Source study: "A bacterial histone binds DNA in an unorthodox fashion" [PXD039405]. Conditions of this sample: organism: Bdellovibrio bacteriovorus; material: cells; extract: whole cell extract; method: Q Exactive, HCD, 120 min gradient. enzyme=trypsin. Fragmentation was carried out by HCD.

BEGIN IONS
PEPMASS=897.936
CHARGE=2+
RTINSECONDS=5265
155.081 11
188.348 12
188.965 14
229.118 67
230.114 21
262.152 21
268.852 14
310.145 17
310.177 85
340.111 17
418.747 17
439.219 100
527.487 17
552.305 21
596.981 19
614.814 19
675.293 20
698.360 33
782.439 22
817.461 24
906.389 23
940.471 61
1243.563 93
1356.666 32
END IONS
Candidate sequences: {"(pyro)-QVVELSDTNQGHEISR": "90%"}
Mods: cyclisation to pyroglutamate on the N-terminus
Chemical formula: C74H119N23O29
Calculated monoisotopic mass: 1793.8544 Da
Share of listed intensity explained: 66%
Neutral mass: 1793.857 Da
Labelled peaks: [(229.118, "VE internal"), (262.152, "y2"), (310.177, "b3"), (439.219, "b4"), (552.305, "b5"), (698.360, "y6"), (940.471, "y8"), (1243.563, "y11"), (1356.666, "y12")]